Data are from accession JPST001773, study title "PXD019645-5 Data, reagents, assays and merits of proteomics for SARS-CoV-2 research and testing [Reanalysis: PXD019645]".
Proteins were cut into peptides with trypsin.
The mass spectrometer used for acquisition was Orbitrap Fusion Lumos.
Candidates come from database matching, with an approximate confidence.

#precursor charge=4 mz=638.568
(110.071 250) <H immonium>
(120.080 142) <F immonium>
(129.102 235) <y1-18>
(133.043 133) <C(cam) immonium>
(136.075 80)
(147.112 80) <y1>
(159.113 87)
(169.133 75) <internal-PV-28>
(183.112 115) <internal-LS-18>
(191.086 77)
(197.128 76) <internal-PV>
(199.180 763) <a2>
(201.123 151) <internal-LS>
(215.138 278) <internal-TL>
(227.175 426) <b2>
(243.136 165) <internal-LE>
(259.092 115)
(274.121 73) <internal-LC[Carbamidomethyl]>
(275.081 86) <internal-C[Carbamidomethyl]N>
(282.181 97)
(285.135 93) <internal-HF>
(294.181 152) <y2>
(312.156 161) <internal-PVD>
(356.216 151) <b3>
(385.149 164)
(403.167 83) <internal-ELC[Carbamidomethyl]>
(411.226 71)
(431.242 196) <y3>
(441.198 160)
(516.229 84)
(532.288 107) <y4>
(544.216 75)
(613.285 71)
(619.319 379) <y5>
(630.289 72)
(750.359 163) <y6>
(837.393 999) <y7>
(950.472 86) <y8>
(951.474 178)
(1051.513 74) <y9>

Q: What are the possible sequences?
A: LLELC[Carbamidomethyl]NKPVDGSSSTLSMSTHFK
How sure: 0.99

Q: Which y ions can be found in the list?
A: y1, y2, y3, y4, y5, y6, y7, y8 and y9.

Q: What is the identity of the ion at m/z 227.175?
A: The ion b2 gives the peak at m/z 227.175; it corresponds to the first 2 residues (LL), charge 1+.

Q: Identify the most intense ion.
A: At m/z 837.393: y7, corresponding to the last 7 residues (SMSTHFK), charge 1+.